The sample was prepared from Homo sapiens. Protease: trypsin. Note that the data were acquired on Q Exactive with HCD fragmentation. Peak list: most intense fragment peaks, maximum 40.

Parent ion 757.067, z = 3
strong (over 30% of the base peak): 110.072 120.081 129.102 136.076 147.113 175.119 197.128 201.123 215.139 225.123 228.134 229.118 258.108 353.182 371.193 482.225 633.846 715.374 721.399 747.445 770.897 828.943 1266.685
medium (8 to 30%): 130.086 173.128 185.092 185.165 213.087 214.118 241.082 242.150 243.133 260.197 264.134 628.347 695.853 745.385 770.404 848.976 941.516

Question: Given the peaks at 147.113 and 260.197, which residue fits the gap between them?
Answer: For a gap of 113.084, the match is leucine or isoleucine (L/I), with residue mass 113.084.

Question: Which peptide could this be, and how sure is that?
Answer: ELQELVQYPVEH(cam)PDKFLK - good

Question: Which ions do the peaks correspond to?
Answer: 136.076 -> immonium Y, 129.102 -> y1-H2O, 215.139 -> a2, 353.182 -> b3-H2O, 201.123 -> internal VE-CO, 120.081 -> immonium F, 228.134 -> internal VQ, 258.108 -> internal QE, 633.846 -> y10++, 1266.685 -> y10, 482.225 -> b4-H2O, 197.128 -> internal PV, 770.897 -> y12-NH3++, 715.374 -> y11++, 147.113 -> y1, 371.193 -> b3, 229.118 -> internal VE, 225.123 -> b2-H2O, 747.445 -> y6, 110.072 -> immonium H, 828.943 -> y13++, 243.133 -> b2, 213.087 -> internal PD, 130.086 -> y1-NH3, 941.516 -> y7, 260.197 -> y2, 242.150 -> internal LQ, 185.092 -> internal PD-CO, 770.404 -> y12-H2O++

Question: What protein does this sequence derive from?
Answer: Transitional endoplasmic reticulum ATPase (VCP, P55072), residues 488 to 505.